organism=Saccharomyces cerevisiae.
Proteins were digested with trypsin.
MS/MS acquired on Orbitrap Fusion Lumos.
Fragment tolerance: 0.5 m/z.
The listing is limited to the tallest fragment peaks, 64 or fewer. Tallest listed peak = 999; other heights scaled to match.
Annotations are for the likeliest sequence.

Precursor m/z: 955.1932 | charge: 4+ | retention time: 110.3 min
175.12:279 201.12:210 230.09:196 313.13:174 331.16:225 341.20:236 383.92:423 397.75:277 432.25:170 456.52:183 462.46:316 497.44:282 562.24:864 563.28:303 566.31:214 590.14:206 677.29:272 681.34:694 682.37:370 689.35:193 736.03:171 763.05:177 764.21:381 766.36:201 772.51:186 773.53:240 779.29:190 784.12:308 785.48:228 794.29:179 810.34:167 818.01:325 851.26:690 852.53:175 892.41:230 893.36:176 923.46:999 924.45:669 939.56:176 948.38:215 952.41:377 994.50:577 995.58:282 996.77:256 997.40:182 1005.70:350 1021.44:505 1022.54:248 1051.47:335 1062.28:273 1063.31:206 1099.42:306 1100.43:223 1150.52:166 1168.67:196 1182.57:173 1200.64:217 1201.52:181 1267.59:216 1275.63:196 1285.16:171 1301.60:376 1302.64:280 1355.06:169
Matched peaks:
m/z 175.12: y1
m/z 341.20: b6-H3PO4^2+
m/z 397.75: b7-H3PO4^2+
m/z 462.46: b8-H3PO4^2+
m/z 562.24: y5
m/z 563.28: y5 iso1
m/z 566.31: b5-H3PO4
m/z 677.29: y6
m/z 681.34: b6-H3PO4
m/z 682.37: b6-H3PO4 iso1
m/z 764.21: y7
m/z 779.29: b6
m/z 851.26: y8
m/z 892.41: b7
m/z 923.46: b8-H3PO4
m/z 924.45: b8-H3PO4 iso1
m/z 948.38: y17^2+
m/z 952.41: y9
m/z 994.50: b9-H3PO4
m/z 995.58: b9-H3PO4 iso1
m/z 1005.70: y18^2+
m/z 1021.44: b8
m/z 1022.54: b8 iso1
m/z 1051.47: b10-H3PO4
m/z 1062.28: y19^2+
m/z 1099.42: y10
m/z 1100.43: y10 iso1
m/z 1182.57: y11-H2O or b33-H3PO4^3+
m/z 1200.64: y11
m/z 1201.52: y11 iso1
m/z 1267.59: b12-H3PO4
m/z 1275.63: y23-H2O^2+
m/z 1301.60: y12
m/z 1302.64: y12 iso1
Peptide candidates: {"IRNIS(ph)DLEAGTDTNDIDNTIHQTTFTSSDGTTQR": "secure, 99%"}
PTMs: phosphorylation on S5
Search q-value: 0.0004
From protein: Probable ATP-dependent permease (ADP1, P25371)
Protein positions: 655-688
Measured neutral mass: 3816.744 Da
Order not fixed by the main ion series: I1-D6, A9-D15, N18-Q22, G30-Q33